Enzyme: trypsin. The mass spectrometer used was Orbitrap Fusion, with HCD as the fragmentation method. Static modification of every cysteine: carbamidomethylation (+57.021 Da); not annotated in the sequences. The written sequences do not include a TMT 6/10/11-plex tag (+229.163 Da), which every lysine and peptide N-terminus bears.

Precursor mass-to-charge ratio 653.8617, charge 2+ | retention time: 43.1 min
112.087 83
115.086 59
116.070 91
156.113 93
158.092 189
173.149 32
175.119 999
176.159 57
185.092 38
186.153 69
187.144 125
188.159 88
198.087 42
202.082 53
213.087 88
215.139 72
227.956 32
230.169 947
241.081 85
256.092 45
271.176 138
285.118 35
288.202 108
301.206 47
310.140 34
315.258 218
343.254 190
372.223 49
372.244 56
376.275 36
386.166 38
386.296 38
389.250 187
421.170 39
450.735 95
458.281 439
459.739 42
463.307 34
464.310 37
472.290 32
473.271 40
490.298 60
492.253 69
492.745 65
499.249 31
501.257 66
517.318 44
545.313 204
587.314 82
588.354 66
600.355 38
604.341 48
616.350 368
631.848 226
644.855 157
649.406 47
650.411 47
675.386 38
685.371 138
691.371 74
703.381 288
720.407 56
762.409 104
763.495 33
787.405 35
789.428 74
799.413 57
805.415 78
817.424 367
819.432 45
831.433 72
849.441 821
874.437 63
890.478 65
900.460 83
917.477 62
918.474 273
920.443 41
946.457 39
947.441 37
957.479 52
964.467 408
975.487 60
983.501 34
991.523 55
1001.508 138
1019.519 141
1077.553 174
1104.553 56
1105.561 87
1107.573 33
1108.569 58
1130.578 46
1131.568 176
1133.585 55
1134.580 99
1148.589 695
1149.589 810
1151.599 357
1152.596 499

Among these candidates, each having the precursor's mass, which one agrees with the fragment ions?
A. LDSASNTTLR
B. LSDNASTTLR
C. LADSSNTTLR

A. Matched b and y ion counts: 17 for A, 11 for B and 13 for C.

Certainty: almost certain, 99%
Annotation: 112.087: R-NH3 immonium; 158.092: y(1)-NH3; 175.119: y(1); 187.144: internal-TL-CO; 202.082: internal-SN; 215.139: internal-TL; 230.169: intact tag; 271.176: y(2)-NH3; 288.202: y(2); 315.258: a(1); 343.254: b(1); 372.223: y(3)-NH3; 389.250: y(3); 458.281: b(2); 472.290: y(4)-H2O; 473.271: y(4)-NH3; 490.298: y(4); 517.318: a(3); 545.313: b(3); 587.314: y(5)-NH3; 588.354: a(4); 604.341: y(5); 616.350: b(4); 644.855: precursor-H2O++; 675.386: a(5); 685.371: b(5)-H2O; 691.371: y(6); 703.381: b(5); 762.409: y(7); 789.428: a(6); 799.413: b(6)-H2O; 817.424: b(6); 831.433: y(8)-H2O; 849.441: y(8); 890.478: a(7); 900.460: b(7)-H2O; 918.474: b(7); 946.457: y(9)-H2O; 947.441: y(9)-NH3; 964.467: y(9); 991.523: a(8); 1001.508: b(8)-H2O; 1019.519: b(8)